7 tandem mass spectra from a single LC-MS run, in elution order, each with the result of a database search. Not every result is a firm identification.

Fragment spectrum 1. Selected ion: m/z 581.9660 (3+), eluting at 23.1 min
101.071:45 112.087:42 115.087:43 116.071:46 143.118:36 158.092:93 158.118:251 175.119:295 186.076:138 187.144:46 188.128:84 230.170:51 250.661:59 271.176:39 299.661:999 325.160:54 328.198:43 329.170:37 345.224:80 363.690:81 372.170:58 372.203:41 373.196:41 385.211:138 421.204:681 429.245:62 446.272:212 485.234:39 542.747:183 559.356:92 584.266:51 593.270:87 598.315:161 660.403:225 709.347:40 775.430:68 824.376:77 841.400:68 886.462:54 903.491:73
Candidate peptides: unidentified

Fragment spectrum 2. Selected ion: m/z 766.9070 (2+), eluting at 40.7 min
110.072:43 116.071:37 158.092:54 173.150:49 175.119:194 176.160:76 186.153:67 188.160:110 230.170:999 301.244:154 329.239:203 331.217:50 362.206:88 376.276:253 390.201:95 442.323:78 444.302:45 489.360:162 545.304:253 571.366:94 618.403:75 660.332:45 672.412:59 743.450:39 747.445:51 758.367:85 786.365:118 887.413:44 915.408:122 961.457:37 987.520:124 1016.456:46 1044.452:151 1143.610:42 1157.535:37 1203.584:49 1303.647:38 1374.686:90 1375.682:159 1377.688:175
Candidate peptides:
1) [TMT6plex]-C[Carbamidomethyl]GD[Dehydrated]LEEELK[TMT6plex] [fair]
2) [TMT6plex]-C[Carbamidomethyl]GDLE[Dehydrated]EELK[TMT6plex] [speculative]
Too few site-determining ions to place the modification firmly.
Fragment annotation, taking the likeliest candidate:
110.072 43 ?
116.071 37 ?
158.092 54 ?
173.150 49 ?
175.119 194 ?
176.160 76 ?
186.153 67 ?
188.160 110 ?
230.170 999 whole tag
301.244 154 ?
329.239 203 ?
331.217 50 ?
362.206 88 a1
376.276 253 y1
390.201 95 b1
442.323 78 ?
444.302 45 ?
489.360 162 y2
545.304 253 ?
571.366 94 ?
618.403 75 y3
660.332 45 ?
672.412 59 ?
743.450 39 ?
747.445 51 y4
758.367 85 a5
786.365 118 b5
887.413 44 a6
915.408 122 b6
961.457 37 ?
987.520 124 ?
1016.456 46 a7
1044.452 151 b7
1143.610 42 y8
1157.535 37 b8
1203.584 49 ?
1303.647 38 ?
1374.686 90 ?
1375.682 159 ?
1377.688 175 ?

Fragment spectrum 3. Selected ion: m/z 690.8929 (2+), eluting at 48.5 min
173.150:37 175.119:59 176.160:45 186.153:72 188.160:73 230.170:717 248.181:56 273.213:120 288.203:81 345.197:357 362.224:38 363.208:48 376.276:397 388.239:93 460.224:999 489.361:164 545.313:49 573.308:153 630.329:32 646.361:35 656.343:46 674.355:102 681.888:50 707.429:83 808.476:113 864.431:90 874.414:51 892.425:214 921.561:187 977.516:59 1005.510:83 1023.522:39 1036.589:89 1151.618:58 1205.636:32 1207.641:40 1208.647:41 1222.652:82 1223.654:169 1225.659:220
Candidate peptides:
1) [TMT6plex]-DDLTW[Dioxidation]LK[TMT6plex] [good]
Fragment annotation:
173.150 37 ?
175.119 59 ?
176.160 45 ?
186.153 72 ?
188.160 73 ?
230.170 717 whole tag
248.181 56 ?
273.213 120 ?
288.203 81 ?
345.197 357 b1
362.224 38 ?
363.208 48 ?
376.276 397 y1
388.239 93 ?
460.224 999 b2
489.361 164 y2
545.313 49 a3
573.308 153 b3
630.329 32 ?
646.361 35 a4
656.343 46 b4-H2O
674.355 102 b4
681.888 50 p-H2O(2+)
707.429 83 y3
808.476 113 y4
864.431 90 a5
874.414 51 b5-H2O
892.425 214 b5
921.561 187 y5
977.516 59 a6
1005.510 83 b6
1023.522 39 ?
1036.589 89 y6
1151.618 58 ?
1205.636 32 ?
1207.641 40 ?
1208.647 41 ?
1222.652 82 ?
1223.654 169 ?
1225.659 220 ?

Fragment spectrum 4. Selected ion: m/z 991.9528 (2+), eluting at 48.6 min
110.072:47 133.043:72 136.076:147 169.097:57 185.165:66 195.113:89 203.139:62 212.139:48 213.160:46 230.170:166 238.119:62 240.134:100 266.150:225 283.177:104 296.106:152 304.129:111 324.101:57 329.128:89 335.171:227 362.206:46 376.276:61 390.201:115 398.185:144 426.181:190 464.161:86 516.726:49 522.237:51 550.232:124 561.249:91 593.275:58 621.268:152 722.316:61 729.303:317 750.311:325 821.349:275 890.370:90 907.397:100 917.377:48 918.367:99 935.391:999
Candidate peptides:
1) [TMT6plex]-C[Carbamidomethyl]C[Carbamidomethyl]AEANPPAC[Carbamidomethyl]YGTVLA [good]
Fragment annotation:
110.072 47 ?
133.043 72 C(cam) immonium
136.076 147 Y immonium
169.097 57 internal PA
185.165 66 internal VL-CO
195.113 89 internal PP
203.139 62 y2
212.139 48 ?
213.160 46 internal VL
230.170 166 whole tag
238.119 62 ?
240.134 100 ?
266.150 225 internal PPA
283.177 104 ?
296.106 152 internal C[Carbamidomethyl]Y-CO
304.129 111 ?
324.101 57 internal C[Carbamidomethyl]Y
329.128 89 internal PAC[Carbamidomethyl]
335.171 227 ?
362.206 46 a1
376.276 61 ?
390.201 115 b1
398.185 144 ?
426.181 190 internal PPAC[Carbamidomethyl]
464.161 86 ?
516.726 49 ?
522.237 51 a2
550.232 124 b2
561.249 91 ?
593.275 58 a3
621.268 152 b3
722.316 61 a4
729.303 317 ?
750.311 325 b4
821.349 275 b5
890.370 90 ?
907.397 100 a6
917.377 48 b6-H2O
918.367 99 b6-NH3
935.391 999 b6

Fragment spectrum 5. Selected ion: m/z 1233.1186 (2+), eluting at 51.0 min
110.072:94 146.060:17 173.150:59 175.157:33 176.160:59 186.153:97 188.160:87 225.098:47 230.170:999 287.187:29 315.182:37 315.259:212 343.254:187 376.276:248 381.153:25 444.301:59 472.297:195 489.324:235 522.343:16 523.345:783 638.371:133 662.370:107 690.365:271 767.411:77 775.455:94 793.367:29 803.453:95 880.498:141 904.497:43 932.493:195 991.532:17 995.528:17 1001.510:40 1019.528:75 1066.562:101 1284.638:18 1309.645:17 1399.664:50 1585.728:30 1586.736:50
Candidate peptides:
1) [TMT6plex]-IEW[Dioxidation]LESHQDADIEDFK[TMT6plex] [good]
Fragment annotation:
110.072 94 H immonium
146.060 17 ?
173.150 59 ?
175.157 33 ?
176.160 59 ?
186.153 97 ?
188.160 87 ?
225.098 47 internal SH
230.170 999 whole tag
287.187 29 ?
315.182 37 ?
315.259 212 a1
343.254 187 b1
376.276 248 y1
381.153 25 internal HQD
444.301 59 a2
472.297 195 b2
489.324 235 ?
522.343 16 ?
523.345 783 y2
638.371 133 y3
662.370 107 a3
690.365 271 b3
767.411 77 y4
775.455 94 a4
793.367 29 b11(2+)
803.453 95 b4
880.498 141 y5
904.497 43 a5
932.493 195 b5
991.532 17 a6
995.528 17 y6
1001.510 40 b6-H2O
1019.528 75 b6
1066.562 101 y7
1284.638 18 b8
1309.645 17 y9
1399.664 50 b9
1585.728 30 b11
1586.736 50 b11 isotope

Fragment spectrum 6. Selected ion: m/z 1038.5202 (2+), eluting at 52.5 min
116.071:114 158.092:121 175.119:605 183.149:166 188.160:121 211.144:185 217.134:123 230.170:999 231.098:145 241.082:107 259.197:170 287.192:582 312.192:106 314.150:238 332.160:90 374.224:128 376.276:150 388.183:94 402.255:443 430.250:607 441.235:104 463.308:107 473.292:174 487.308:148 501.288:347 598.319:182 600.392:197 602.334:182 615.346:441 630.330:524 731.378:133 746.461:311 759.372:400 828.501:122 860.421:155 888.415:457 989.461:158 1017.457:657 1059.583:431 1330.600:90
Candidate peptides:
1) [TMT6plex]-GE[Methyl]AEEEEPFSLPLTER [good]
Fragment annotation:
116.071 114 ?
158.092 121 y1-NH3
175.119 605 y1
183.149 166 internal LP-CO
188.160 121 ?
211.144 185 internal LP
217.134 123 ?
230.170 999 whole tag
231.098 145 internal TE
241.082 107 ?
259.197 170 a1
287.192 582 b1
312.192 106 internal PLT
314.150 238 internal PFS-H2O
332.160 90 internal PFS
374.224 128 ?
376.276 150 ?
388.183 94 y3-NH3
402.255 443 a2
430.250 607 b2
441.235 104 internal PLTE
463.308 107 ?
473.292 174 a3
487.308 148 ?
501.288 347 b3
598.319 182 y5-NH3
600.392 197 ?
602.334 182 a4
615.346 441 y5
630.330 524 b4
731.378 133 a5
746.461 311 ?
759.372 400 b5
828.501 122 ?
860.421 155 a6
888.415 457 b6
989.461 158 a7
1017.457 657 b7
1059.583 431 y9
1330.600 90 b10-H2O

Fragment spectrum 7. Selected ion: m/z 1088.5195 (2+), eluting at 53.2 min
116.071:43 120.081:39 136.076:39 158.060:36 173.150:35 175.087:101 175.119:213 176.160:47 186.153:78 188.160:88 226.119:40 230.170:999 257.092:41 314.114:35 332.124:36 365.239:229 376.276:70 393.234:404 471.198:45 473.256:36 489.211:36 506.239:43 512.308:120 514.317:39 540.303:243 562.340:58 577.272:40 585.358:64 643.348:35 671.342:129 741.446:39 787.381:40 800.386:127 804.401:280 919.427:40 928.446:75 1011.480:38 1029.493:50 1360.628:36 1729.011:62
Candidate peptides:
1) [TMT6plex]-YFMEQTVEDNLAW[Oxidation]ER [fair]
Fragment annotation:
116.071 43 ?
120.081 39 F immonium
136.076 39 Y immonium
158.060 36 ?
173.150 35 ?
175.087 101 ?
175.119 213 y1
176.160 47 ?
186.153 78 ?
188.160 88 ?
226.119 40 ?
230.170 999 whole tag
257.092 41 ?
314.114 35 internal W[Oxidation]E-H2O
332.124 36 internal W[Oxidation]E
365.239 229 a1
376.276 70 ?
393.234 404 b1
471.198 45 ?
473.256 36 ?
489.211 36 y3-NH3
506.239 43 y3
512.308 120 a2
514.317 39 ?
540.303 243 b2
562.340 58 ?
577.272 40 y4
585.358 64 ?
643.348 35 a3
671.342 129 b3
741.446 39 ?
787.381 40 y6-NH3
800.386 127 b4
804.401 280 y6
919.427 40 y7
928.446 75 b5
1011.480 38 b6-H2O
1029.493 50 b6
1360.628 36 ?
1729.011 62 ?

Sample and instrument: The sample was taken from Mus musculus. Protease for the digest: trypsin. Which instrument and fragmentation? Q Exactive and HCD.